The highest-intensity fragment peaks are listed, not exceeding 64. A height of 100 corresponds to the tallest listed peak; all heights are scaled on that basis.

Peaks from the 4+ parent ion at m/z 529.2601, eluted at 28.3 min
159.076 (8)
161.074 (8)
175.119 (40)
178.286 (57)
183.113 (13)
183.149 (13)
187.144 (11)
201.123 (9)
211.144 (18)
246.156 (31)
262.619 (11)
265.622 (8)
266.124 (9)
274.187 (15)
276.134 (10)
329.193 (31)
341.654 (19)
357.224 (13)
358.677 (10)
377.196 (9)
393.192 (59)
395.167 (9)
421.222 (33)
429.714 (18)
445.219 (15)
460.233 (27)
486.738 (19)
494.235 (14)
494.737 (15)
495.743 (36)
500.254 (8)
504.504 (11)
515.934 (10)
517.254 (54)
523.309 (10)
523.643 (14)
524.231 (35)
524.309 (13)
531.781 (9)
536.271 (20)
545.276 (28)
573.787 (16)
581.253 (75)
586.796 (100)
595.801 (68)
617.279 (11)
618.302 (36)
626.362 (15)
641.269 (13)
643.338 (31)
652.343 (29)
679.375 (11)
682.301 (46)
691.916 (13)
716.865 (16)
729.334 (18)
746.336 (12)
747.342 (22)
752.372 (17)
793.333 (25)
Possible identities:
1. KFQYGQHTVTLETGMM(ox)AR (75%)
2. KFQYGQHTVTLETGM(ox)MAR (20%)
These differ only in where the modification sits.
Protein's organism: Escherichia coli
Identified fragments for the leading candidate:
b10-H2O++: 586.80
y5: 581.25
b10++: 595.80
y3: 393.19
y5-CH4SO: 517.25
y6: 682.30
y1: 175.12
y6-CH4SO: 618.30
b8++: 495.74
y4: 524.23
y3-CH4SO: 329.19
y2: 246.16
b11-H2O++: 643.34
b11++: 652.34
b9++: 545.28
y4-CH4SO: 460.23
y7-H2O: 793.33
y7-CH4SO: 747.34
b9-H2O++: 536.27
y6++: 341.65
b8-H2O++: 486.74
b6: 752.37
b12++: 716.87
b7++: 445.22
TV-H2O internal: 183.11
y4++: 262.62
FQ internal: 276.13
TV internal: 201.12
QH internal: 266.12
TG internal: 159.08

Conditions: The material is from Escherichia coli. Sample details: run type: fraction series; strain: K12; material: affinity pull-down eluate from cell lysate; genotype: SPA-tagged yacL; treatment: anti-FLAG pull-down, bait YacL; extract: sulfo-SDA crosslinked tryptic peptides, peptide size exclusion fraction; fraction: SEC fraction 09. Protein digestion was performed with trypsin. These spectra were measured on Orbitrap Fusion Lumos.